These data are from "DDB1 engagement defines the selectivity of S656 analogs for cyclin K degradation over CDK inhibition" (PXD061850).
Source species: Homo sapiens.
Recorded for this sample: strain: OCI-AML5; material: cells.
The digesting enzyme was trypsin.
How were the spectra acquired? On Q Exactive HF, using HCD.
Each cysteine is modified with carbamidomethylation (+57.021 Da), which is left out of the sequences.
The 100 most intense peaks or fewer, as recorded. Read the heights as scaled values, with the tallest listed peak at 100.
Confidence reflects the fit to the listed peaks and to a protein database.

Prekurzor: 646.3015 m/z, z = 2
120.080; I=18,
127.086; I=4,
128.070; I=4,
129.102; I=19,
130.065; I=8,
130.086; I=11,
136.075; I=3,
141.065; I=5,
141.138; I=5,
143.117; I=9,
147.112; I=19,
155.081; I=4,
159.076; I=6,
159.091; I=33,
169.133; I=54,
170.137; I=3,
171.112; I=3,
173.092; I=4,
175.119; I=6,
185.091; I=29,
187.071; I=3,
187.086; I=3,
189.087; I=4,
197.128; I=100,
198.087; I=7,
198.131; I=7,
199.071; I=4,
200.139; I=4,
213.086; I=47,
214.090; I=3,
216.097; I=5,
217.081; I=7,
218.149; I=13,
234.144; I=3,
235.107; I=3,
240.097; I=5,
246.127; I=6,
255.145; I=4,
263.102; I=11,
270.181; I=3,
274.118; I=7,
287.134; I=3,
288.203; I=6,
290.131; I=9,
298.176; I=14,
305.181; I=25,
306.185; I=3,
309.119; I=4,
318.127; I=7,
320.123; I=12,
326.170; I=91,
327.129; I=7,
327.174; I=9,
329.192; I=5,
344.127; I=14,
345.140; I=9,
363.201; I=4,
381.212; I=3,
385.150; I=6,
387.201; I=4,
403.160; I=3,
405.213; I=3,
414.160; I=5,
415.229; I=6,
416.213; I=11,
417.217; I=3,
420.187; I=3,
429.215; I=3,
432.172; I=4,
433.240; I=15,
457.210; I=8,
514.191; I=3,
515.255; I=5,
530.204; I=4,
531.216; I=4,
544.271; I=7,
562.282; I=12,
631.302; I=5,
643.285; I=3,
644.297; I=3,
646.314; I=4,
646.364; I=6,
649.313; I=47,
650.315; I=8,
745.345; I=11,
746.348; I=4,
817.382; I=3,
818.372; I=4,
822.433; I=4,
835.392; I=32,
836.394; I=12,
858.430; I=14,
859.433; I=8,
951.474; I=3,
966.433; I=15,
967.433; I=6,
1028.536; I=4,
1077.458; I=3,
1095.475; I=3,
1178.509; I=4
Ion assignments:
147.112,y1
218.149,y2
305.181,y3
433.240,y4
562.282,y5
649.313,y6
835.392,y7
966.433,y8
1095.475,y9
197.128,b2
326.170,b3
457.210,b4
643.285,b5
129.102,y1-H2O
130.086,y1-NH3
200.139,y2-H2O
415.229,y4-H2O
416.213,y4-NH3
544.271,y5-H2O
631.302,y6-H2O
817.382,y7-H2O
818.372,y7-NH3
1077.458,y9-H2O
169.133,a2
298.176,a3
429.215,a4
141.065,int SA-H2O
159.076,int SA
187.071,int GE
189.087,int SE-CO
198.087,int QS-H2O
199.071,int SE-H2O
216.097,int QS
217.081,int SE
274.118,int WS
287.134,int QSA
290.131,int MW-CO
318.127,int MW
327.129,int SEQ-H2O
345.140,int SEQ
385.150,int WSE-H2O
403.160,int WSE
432.172,int SEQS
531.216,int WSEQ
159.091,imm(W)
170.137,a2 isotope
198.131,b2 isotope
306.185,y3 isotope
327.174,b3 isotope
417.217,y4-NH3 isotope
650.315,y6 isotope
836.394,y7 isotope
967.433,y8 isotope
Assignment: (+26.02)-LGEMWSEQSAK
Match confidence: probable
Also possible: none in contention
Mods: an acetaldehyde adduct on the N-terminus
Matched intensity: 69%
Backbone bonds with an ion: 9 of 10
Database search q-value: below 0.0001
Protein match: High mobility group protein B2 (HMGB2, P26583)
Protein positions: 129-139
Taxon: Homo sapiens
Residues the ladder does not order: L1-G2